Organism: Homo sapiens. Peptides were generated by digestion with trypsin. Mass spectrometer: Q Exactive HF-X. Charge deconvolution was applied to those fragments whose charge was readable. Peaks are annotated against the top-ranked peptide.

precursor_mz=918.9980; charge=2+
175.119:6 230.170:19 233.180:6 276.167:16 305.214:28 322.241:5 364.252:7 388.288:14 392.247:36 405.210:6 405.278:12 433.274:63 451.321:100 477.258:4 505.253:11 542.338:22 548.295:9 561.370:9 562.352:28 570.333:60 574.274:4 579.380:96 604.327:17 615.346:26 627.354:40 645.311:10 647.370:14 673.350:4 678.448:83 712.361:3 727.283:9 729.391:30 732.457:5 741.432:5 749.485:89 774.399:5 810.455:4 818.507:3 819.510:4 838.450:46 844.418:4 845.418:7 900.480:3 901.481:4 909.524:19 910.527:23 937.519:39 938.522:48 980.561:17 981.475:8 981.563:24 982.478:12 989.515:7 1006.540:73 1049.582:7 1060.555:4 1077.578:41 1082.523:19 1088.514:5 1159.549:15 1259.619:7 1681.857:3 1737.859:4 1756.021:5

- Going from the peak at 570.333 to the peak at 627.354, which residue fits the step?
  The residue mass of glycine (G) is 57.021, which matches the gap of 57.021.

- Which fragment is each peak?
  451.321 is y1 +K[TMTpro], 579.380 is y2 +Q, 678.448 is y3 +V, 749.485 is y4 +A, 900.480 is y5 +C[Trioxidation], 433.274 is b1 +[TMTpro]-Q, 570.333 is b2 +H, 627.354 is b3 +G, 838.450 is b5 +PN, 937.519 is b6 +V, 1088.514 is b7 +C[Trioxidation], 1159.549 is b8 +A, 561.370 is y2-18, 562.352 is y2-17, 732.457 is y4-17, 405.278 is a1, 542.338 is a2, 810.455 is a5, 909.524 is a6, 305.214 is cleaved tag

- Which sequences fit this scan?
    [TMTpro]-QHGPNVC[Trioxidation]AVQK[TMTpro]: good

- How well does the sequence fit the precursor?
  Computed m/z 918.9977, giving +0.3 ppm error.

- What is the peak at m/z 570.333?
  m/z 570.333 is labelled b2, which refers to the first 2 residues (QH), charge 1+.

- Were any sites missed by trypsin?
  None were missed.